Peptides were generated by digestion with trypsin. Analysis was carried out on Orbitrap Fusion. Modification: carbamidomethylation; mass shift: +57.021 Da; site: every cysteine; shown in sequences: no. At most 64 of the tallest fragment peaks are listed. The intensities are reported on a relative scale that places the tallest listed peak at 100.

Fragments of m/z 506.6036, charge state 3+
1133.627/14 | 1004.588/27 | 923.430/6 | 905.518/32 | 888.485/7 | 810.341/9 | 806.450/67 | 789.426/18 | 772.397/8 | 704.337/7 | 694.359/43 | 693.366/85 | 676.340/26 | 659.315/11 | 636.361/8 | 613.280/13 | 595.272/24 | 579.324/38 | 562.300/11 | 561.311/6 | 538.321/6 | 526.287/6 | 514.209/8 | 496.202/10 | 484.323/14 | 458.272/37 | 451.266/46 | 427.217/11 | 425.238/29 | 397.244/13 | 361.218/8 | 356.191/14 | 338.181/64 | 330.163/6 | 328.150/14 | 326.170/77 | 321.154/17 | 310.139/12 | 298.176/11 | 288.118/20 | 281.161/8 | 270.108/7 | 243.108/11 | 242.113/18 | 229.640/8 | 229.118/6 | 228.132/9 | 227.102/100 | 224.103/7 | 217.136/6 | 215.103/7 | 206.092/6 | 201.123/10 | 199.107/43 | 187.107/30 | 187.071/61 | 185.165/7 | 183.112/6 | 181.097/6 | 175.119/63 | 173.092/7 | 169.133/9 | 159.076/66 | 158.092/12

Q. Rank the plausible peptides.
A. DATPEVVLNQLYR
Estimated probability: 0.99
Could also be: -

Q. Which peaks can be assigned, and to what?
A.
227.102 int PE
693.366 y5
326.170 int PEV
806.450 y6
159.076 a2
338.181 y2
175.119 y1
187.071 b2
451.266 y3
199.107 int TP
579.324 y4
905.518 y7
425.238 int PEVV
1004.588 y8
676.340 y5-NH3
595.272 b6-H2O
288.118 b3
789.426 y6-NH3
321.154 y2-NH3
356.191 int LNQ
328.150 int TPE
1133.627 y9
613.280 b6
310.139 int TPE-H2O
158.092 y1-NH3
243.108 int NQ
562.300 y4-NH3
427.217 int TPEV
201.123 int EV-CO
496.202 b5-H2O
228.132 int LN
514.209 b5
888.485 y7-NH3
270.108 b3-H2O
173.092 int AT
538.321 int PEVVL
561.311 y4-H2O
229.118 int EV
181.097 int TP-H2O

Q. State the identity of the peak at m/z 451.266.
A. m/z 451.266 is y3: the last 3 residues (LYR), charge 1+.